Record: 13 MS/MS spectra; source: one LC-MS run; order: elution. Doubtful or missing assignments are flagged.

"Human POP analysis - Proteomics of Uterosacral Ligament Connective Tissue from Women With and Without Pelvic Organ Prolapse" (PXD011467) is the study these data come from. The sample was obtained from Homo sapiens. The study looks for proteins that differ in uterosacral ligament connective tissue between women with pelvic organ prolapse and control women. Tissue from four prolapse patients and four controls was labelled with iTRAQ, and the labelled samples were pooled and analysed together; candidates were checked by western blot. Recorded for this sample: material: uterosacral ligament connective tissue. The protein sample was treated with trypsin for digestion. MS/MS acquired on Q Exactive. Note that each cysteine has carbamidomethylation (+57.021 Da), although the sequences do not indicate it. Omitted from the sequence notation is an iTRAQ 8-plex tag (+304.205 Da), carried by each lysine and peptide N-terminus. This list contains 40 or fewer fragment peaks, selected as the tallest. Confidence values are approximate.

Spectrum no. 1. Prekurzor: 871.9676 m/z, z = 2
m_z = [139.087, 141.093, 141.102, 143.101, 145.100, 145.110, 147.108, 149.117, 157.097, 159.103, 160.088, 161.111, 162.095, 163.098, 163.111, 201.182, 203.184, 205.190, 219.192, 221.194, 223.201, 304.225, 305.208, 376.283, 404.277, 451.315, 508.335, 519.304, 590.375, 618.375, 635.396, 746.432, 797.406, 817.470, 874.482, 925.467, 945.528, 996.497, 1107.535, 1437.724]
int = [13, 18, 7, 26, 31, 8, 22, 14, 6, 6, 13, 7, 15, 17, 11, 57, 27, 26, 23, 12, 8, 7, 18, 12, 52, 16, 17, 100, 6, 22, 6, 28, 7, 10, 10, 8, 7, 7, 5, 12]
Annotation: y1 +K (451.315) | y2 +G (508.335) | y4 +CE (797.406) | y6 +GA (925.467) | y7 +A (996.497) | b1 +V (404.277) | b2 +D (519.304) | b3 +V (618.375) | b4 +Q (746.432) | b5 +A (817.470) | b6 +G (874.482) | b7 +A (945.528) | y8-NH3 (1107.535) | a1 (376.283) | a3 (590.375) | cleaved tag (305.208)
Top candidate: VDVQAGACEGK with an M+1 precursor
How sure: 0.99
Could also be: none
Elemental formula: C59[13C]14H124N20[15N]2O24S | Stretches of unproven order: C8-E9

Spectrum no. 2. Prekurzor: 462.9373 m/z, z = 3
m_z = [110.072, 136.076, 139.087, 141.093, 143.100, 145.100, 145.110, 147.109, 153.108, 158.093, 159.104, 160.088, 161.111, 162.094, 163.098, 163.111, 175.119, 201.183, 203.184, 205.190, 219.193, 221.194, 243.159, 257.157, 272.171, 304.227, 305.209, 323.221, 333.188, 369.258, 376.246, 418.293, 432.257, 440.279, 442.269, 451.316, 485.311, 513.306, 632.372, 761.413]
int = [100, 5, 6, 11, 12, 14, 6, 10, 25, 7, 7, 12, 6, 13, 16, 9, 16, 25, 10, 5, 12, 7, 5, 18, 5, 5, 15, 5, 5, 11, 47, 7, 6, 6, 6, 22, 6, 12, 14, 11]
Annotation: y1 +R (175.119) | y3 +AS (333.188) | y4 +V (432.257) | y6 +SL (632.372) | y7 +E (761.413) | b1 +A (376.246) | b2 +H (513.306) | b2++ (257.157) | y1-NH3 (158.093) | a2 (485.311) | immonium H (110.072) | cleaved tag (305.209)
Top candidate: AHLESLVASR
How sure: 0.99
Could also be: none
Elemental formula: C53[13C]7H103N18[15N]O18 | Mass error: -2.4 ppm | Stretches of unproven order: S5-L6, A8-S9

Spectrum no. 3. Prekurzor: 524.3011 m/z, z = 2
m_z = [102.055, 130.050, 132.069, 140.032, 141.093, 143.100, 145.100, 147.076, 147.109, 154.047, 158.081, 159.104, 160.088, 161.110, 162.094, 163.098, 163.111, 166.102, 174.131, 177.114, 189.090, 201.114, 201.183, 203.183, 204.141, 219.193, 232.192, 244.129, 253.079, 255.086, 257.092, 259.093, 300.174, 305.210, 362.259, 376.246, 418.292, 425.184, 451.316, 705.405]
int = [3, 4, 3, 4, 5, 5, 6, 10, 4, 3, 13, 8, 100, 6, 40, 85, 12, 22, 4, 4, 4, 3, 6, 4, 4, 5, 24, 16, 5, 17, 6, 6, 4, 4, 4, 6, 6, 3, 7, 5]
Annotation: y1 +Q (147.076) | y2 +P (244.129) | b1 +I (418.292) | b4 +TEG (705.405) | y1-NH3 (130.050) | immonium E (102.055) | cleaved tag (305.210)
Top candidate: ITEGVPQ
How sure: 0.55
Could also be: something else 0.45

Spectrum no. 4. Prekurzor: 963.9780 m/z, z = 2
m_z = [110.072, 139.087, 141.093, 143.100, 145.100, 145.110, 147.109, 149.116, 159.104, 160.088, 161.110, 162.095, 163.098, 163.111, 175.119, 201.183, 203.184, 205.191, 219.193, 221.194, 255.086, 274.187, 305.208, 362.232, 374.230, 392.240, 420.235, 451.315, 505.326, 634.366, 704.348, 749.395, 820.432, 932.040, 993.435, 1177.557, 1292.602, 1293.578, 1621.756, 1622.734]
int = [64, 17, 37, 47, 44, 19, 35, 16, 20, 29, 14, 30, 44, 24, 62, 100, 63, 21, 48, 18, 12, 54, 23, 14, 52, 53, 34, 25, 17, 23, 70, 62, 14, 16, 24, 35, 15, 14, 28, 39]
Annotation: y1 +R (175.119) | y6 (704.348) | y9 +SSD (993.435) | y11 +AL (1177.557) | y12 +D (1292.602) | b1 +S (392.240) | b2 +L (505.326) | b3 +E (634.366) | b4 +D (749.395) | b5 +A (820.432) | immonium H (110.072)
Top candidate: SLEDALSSDTSGHFR with an M+1 precursor
How sure: 0.99
Could also be: none
Elemental formula: C74[13C]7H128N23[15N]O30 | Stretches of unproven order: S7-D9, T10-F14

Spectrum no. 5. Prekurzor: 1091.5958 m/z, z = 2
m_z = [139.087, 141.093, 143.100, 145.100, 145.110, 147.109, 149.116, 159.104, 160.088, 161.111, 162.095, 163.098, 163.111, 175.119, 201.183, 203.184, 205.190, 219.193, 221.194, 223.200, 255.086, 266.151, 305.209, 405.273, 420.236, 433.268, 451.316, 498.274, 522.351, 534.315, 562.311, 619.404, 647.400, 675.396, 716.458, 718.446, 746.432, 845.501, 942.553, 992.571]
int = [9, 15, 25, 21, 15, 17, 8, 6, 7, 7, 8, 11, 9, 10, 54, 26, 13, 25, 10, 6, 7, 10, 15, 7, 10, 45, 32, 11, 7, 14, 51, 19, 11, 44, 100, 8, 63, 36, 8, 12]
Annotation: y1 +K (451.316) | y2 +A (522.351) | y3 +P (619.404) | y4 +P (716.458) | y6 +PE (942.553) | b1 +Q (433.268) | b2 +E (562.311) | b3 +L (675.396) | b4 +A (746.432) | b5 +V (845.501) | b6 +F (992.571) | a1 (405.273) | a2 (534.315) | a3 (647.400) | internal-PPA (266.151) | cleaved tag (305.209)
Top candidate: QELAVFCSPEPPAK with an M+1 precursor
How sure: 0.99
Could also be: none
Elemental formula: C84[13C]14H157N23[15N]2O28S | Stretches of unproven order: C7-S8, P9-E10

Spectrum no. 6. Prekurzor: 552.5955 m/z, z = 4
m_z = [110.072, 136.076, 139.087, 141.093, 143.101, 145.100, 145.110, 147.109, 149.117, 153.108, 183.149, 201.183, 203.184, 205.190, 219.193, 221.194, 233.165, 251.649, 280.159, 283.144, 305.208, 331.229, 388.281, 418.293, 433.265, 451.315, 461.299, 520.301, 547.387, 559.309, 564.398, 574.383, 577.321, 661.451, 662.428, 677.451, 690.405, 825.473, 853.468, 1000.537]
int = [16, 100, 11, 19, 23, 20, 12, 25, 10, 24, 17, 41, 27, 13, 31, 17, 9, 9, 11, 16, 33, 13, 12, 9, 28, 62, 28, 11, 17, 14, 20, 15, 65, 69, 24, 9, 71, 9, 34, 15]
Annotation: y1 +K (451.315) | y2 +L (564.398) | y3 +P (661.451) | y3++ (331.229) | y6++ +FIK (677.451) | b1 +Q (433.265) | b2 +S (520.301) | b3 +G (577.321) | b4 +L (690.405) | b5 +Y (853.468) | b6 +F (1000.537) | b3-H2O (559.309) | a5 (825.473) | immonium Y (136.076) | cleaved tag (305.208)
Top candidate: QSGLYFIKPLK with an M+1 precursor
How sure: 0.99
Could also be: none
Elemental formula: C84[13C]21H172N23[15N]3O24 | Stretches of unproven order: I7-K8

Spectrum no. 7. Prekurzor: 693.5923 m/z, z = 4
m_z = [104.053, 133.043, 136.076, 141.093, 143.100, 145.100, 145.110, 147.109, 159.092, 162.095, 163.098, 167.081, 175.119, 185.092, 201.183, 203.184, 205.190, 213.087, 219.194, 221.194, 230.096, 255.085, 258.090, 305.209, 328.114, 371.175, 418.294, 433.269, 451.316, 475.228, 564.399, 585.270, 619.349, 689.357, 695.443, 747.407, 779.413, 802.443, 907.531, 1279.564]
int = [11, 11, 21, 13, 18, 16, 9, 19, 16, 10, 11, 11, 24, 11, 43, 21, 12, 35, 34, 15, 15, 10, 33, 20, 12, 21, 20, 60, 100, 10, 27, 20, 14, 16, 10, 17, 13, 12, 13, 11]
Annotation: y1 +K (451.316) | y2 +I (564.399) | y3 +M (695.443) | y5 +PD (907.531) | y16++++ (585.270) | b1 +Q (433.269) | b2 +W (619.349) | b3 +Q (747.407) | b7 (1279.564) | y9-NH3++ (689.357) | internal-DPD (328.114) | internal-PCL (371.175) | immonium M (104.053) | immonium C(cam) (133.043) | immonium W (159.092) | cleaved tag (305.209)
Top candidate: QWQCDQEPCLVDPDMIK with an M+1 precursor
How sure: 0.99
Could also be: none
Elemental formula: C105[13C]14H188N30[15N]2O37S3 | Stretches of unproven order: C4-E7, P8-D12, P13-D14

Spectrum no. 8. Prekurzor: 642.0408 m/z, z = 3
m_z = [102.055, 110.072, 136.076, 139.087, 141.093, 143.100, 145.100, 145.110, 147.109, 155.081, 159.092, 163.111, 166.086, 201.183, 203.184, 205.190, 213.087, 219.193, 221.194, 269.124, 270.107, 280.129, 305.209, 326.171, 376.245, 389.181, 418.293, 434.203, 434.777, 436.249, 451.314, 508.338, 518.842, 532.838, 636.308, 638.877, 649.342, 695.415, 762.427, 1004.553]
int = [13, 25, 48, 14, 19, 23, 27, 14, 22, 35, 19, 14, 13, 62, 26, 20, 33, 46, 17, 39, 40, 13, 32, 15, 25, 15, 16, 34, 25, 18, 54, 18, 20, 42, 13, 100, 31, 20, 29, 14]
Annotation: y1 +K (451.314) | y2 +G (508.338) | b1 +A (376.245) | b4 +SAD (649.342) | b5 +L (762.427) | b7 +IE (1004.553) | immonium E (102.055) | cleaved tag (305.209)
Top candidate: ASADLIEIGLEGK
How sure: 0.99
Could also be: none
Elemental formula: C71[13C]14H146N20[15N]2O27 | Mass error: -6.9 ppm | Stretches of unproven order: S2-D4, I6-E7, I8-E11

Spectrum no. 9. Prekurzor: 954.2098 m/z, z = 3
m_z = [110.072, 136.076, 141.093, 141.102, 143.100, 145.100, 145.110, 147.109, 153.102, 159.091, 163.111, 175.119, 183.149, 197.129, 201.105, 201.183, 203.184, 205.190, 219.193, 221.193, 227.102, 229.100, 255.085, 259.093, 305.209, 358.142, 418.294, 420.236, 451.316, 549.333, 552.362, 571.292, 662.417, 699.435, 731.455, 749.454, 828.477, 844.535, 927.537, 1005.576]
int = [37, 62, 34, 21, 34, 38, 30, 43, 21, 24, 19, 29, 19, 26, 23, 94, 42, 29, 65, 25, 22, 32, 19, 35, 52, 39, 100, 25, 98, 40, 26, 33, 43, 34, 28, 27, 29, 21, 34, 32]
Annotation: y1 +K (451.316) | y2 +T (552.362) | y3 +F (699.435) | y4 +E (828.477) | y5 +V (927.537) | b1 +L (418.294) | b2 +M (549.333) | b3 +I (662.417) | b4 +S (749.454) | b7 +AGQ (1005.576) | internal-PME (358.142) | cleaved tag (305.209)
Top candidate: LMISAGQLTLPMEAGLVEFTK with an M+3 precursor
How sure: 0.99
Could also be: none
Elemental formula: C115[13C]14H217N29[15N]2O36S2 | Stretches of unproven order: A5-Q7, L8-L16

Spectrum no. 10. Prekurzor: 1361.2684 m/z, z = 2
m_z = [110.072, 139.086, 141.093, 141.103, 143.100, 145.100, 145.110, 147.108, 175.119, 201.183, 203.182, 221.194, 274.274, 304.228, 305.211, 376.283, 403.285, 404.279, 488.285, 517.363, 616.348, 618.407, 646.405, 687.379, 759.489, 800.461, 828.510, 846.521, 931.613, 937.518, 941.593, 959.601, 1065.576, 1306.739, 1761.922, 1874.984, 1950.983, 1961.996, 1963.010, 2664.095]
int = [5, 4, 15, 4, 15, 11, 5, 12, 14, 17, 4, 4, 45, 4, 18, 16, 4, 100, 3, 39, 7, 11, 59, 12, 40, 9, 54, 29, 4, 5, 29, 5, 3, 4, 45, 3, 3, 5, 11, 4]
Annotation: y1 +R (175.119) | y4 +IAE (488.285) | y6 +GA (616.348) | y7 +A (687.379) | y8 +L (800.461) | y9 +H (937.518) | y10 +Q (1065.576) | y12 +QI (1306.739) | y17 (1761.922) | y18 +I (1874.984) | b1 +V (404.279) | b2 +L (517.363) | b3 +E (646.405) | b4 +L (759.489) | b5 +S (846.521) | b6 +I (959.601) | b5-H2O (828.510) | b6-H2O (941.593) | a1 (376.283) | a3 (618.407) | a6 (931.613) | immonium H (110.072) | cleaved tag (305.211)
Top candidate: VLELSIPASAEQIQHLAGAIAER with an M+1 precursor
How sure: 0.99
Could also be: none
Elemental formula: C113[13C]7H202N33[15N]O37 | Stretches of unproven order: P7-E11, Q12-I13, G18-A19, I20-E22

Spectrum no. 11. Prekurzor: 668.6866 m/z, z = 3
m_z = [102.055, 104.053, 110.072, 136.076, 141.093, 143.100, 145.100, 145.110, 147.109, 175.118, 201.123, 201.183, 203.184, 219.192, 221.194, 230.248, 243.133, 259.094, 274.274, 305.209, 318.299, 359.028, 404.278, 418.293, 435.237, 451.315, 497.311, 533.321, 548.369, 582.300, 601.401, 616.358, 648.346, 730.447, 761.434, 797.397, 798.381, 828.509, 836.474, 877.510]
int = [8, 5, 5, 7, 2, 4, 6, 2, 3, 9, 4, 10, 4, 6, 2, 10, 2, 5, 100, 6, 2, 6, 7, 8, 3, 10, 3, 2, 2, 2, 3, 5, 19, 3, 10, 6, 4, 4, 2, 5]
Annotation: y1 +R (175.118) | y5 (601.401) | y6 +E (730.447) | y7 +F (877.510) | b1 +L (418.293) | immonium E (102.055) | immonium M (104.053) | cleaved tag (305.209)
Top candidate: LCCGLSMFEVILTR with an M+1 precursor
How sure: 0.80
Could also be: something else 0.20

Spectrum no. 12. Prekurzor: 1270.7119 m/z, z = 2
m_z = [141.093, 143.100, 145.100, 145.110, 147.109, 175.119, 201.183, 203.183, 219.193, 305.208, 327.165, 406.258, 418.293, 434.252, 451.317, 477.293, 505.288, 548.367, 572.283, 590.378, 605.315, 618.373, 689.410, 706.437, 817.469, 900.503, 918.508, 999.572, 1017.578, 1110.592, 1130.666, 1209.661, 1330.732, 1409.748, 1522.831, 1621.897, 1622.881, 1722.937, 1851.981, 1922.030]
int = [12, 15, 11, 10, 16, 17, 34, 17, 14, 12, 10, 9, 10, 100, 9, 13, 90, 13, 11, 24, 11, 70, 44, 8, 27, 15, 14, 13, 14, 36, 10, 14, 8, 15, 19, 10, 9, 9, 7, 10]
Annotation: y1 +R (175.119) | y4 +SYF (572.283) | y9 (1110.592) | y10 +V (1209.661) | y12 +AE (1409.748) | y13 +L (1522.831) | y14 +V (1621.897) | y15 +T (1722.937) | y17 +AQ (1922.030) | b1 +E (434.252) | b2 +A (505.288) | b3 +L (618.373) | b4 +A (689.410) | b5 +Q (817.469) | b6 +T (918.508) | b7 +V (1017.578) | b8 +L (1130.666) | b10 +AE (1330.732) | b6-H2O (900.503) | b7-H2O (999.572) | a1 (406.258) | a2 (477.293) | a3 (590.378) | internal-PTQ (327.165)
Top candidate: EALAQTVLAEVPTQLVSYFR with an M+1 precursor
How sure: 0.99
Could also be: none
Elemental formula: C109[13C]7H187N28[15N]O34 | Stretches of unproven order: A9-E10, P12-V16, S17-F19

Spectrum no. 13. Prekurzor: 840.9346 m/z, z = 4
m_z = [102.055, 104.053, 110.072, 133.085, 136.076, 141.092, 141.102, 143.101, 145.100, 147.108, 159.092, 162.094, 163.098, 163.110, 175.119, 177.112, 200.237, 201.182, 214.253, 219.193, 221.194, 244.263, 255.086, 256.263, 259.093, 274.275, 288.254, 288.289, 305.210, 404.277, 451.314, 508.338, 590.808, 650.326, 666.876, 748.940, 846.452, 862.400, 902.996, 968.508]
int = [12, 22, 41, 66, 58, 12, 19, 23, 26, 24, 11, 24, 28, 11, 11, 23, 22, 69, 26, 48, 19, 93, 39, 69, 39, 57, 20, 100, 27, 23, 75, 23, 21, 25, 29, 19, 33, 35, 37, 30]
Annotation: y1 +R (175.119) | y6 (650.326) | y8 +PD (862.400) | b6++ (666.876) | b9++ +PFD (846.452) | b10++ +L (902.996) | b11++ +M (968.508) | immonium M (104.053) | immonium Y (136.076) | cleaved tag (305.210)
Top candidate: YFKPGMPFDLMVFVTNPDGSPAYR with an M+3 precursor
How sure: 0.55
Could also be: YFKPGMPFDLMVFVTN[Deamidated]PDGSPAYR with an M+2 precursor 0.30; something else 0.15
The 1 Da shift has two readings: isotope or deamidation.